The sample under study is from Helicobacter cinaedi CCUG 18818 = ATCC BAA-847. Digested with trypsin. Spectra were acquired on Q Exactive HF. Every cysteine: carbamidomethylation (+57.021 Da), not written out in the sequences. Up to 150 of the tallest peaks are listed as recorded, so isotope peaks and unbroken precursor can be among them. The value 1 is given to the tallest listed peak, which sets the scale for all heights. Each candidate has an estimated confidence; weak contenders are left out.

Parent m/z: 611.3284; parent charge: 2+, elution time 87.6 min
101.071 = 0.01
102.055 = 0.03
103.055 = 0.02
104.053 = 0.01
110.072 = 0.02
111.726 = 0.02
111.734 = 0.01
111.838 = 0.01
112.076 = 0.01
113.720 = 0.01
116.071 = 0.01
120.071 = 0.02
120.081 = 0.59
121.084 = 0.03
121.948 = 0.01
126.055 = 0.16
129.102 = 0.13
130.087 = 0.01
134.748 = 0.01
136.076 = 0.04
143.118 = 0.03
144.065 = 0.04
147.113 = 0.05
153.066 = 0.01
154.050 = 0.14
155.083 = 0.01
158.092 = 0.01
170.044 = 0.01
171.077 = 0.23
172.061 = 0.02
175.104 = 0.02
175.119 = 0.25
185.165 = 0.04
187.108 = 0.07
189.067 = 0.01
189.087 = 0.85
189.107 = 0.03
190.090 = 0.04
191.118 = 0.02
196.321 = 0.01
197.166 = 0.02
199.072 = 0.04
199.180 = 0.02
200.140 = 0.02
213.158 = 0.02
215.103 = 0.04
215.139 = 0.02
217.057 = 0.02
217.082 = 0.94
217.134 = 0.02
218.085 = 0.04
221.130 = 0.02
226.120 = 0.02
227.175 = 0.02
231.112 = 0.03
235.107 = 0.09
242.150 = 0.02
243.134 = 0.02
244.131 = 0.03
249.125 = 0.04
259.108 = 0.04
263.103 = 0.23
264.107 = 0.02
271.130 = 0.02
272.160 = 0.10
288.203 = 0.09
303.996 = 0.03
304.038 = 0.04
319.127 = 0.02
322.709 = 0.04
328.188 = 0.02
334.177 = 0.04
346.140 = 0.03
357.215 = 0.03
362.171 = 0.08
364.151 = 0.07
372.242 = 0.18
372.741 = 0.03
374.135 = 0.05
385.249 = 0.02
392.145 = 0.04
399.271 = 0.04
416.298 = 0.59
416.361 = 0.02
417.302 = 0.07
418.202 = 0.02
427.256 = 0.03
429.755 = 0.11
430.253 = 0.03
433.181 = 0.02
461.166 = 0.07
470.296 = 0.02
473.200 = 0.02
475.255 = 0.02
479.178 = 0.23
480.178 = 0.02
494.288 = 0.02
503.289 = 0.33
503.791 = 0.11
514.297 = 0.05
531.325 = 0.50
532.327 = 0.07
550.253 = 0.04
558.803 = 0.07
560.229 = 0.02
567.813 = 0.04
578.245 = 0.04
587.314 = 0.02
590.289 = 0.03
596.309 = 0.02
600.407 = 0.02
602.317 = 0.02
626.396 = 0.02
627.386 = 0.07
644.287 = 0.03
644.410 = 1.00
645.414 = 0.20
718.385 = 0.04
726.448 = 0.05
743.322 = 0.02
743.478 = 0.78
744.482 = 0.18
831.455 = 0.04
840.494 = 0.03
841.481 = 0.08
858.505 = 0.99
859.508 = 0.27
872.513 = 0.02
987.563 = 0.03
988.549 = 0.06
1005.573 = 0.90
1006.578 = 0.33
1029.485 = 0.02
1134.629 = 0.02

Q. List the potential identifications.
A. SEFDVLDKIR [99%]

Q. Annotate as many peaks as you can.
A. 102.055 is imm(E), 120.081 is imm(F), 121.084 is imm(F) isotope, 158.092 is y1-NH3, 175.119 is y1, 185.165 is internal VL-CO, 187.108 is internal DV-CO, 189.087 is a2, 190.090 is a2 isotope, 199.072 is b2-H2O, 213.158 is internal VL, 215.103 is internal DV, 217.082 is b2, 218.085 is b2 isotope, 235.107 is internal FD-CO, 244.131 is internal DK, 263.103 is internal FD, 264.107 is internal FD isotope, 288.203 is y2, 322.709 is y5^2+, 328.188 is internal DVL, 346.140 is b3-H2O, 357.215 is internal LDK, 362.171 is internal FDV, 364.151 is b3, 372.242 is y6^2+, 372.741 is y6^2+ isotope, 374.135 is internal EFD-H2O, 392.145 is internal EFD, 399.271 is y3-NH3, 416.298 is y3, 417.302 is y3 isotope, 429.755 is y7^2+, 430.253 is y7^2+ isotope, 461.166 is b4-H2O, 470.296 is internal LDKI, 475.255 is internal FDVL, 479.178 is b4, 480.178 is b4 isotope, 494.288 is y8-H2O^2+, 503.289 is y8^2+, 503.791 is y8^2+ isotope, 514.297 is y4-NH3, 531.325 is y4, 532.327 is y4 isotope, 550.253 is a5, 558.803 is y9-H2O^2+, 567.813 is y9^2+, 578.245 is b5, 602.317 is precursor-H2O^2+, 626.396 is y5-H2O, 627.386 is y5-NH3, 644.410 is y5, 645.414 is y5 isotope, 726.448 is y6-NH3, 743.478 is y6, 744.482 is y6 isotope, 840.494 is y7-H2O, 841.481 is y7-NH3, 858.505 is y7, 859.508 is y7 isotope, 987.563 is y8-H2O, 988.549 is y8-NH3, 1005.573 is y8, 1006.578 is y8 isotope

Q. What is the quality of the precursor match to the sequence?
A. Against the calculated m/z of 611.3273, the error is +1.8 ppm.